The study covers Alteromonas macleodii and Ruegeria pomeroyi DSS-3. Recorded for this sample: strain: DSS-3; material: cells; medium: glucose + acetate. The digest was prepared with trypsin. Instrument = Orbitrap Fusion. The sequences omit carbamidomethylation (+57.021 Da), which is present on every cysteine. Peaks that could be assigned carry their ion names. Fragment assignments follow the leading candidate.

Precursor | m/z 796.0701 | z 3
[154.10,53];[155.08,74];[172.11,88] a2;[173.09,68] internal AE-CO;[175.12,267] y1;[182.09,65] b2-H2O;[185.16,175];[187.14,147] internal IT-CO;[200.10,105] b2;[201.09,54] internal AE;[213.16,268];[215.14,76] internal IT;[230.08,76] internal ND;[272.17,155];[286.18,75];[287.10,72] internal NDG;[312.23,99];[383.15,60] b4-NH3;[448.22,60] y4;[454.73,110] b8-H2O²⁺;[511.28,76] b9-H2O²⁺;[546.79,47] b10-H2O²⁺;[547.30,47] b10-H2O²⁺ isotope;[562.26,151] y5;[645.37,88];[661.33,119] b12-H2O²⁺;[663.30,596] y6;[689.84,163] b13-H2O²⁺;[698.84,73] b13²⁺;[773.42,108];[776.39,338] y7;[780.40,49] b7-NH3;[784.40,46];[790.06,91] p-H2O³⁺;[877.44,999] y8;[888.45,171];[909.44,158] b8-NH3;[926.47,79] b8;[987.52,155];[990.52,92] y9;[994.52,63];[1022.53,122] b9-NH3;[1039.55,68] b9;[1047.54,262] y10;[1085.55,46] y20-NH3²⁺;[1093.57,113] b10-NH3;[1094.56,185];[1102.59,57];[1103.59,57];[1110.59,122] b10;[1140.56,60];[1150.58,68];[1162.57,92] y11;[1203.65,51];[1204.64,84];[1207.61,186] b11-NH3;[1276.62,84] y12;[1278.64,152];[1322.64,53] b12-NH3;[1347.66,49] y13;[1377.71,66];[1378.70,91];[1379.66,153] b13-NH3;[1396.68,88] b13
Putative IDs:
1. QAAELRQELANDGITITNTGDR, probability 0.99
Mods: none | Chemical formula: C97H164N32O38 | Share of listed intensity explained: 71% | Bonds covered: 13 of 21 | Protein: OmpA domain protein (SPO3576, Q5LMI7) | Measured neutral mass: 2385.188 Da
Likely co-fragmented peptide: LVVAGYVDQGGSGIVR (2+, m/z 795.43): b2 213.16, b3 312.23, y8 773.42, y9 888.45, y10 987.52, y11 1150.58, y13 1278.64, y14 1377.71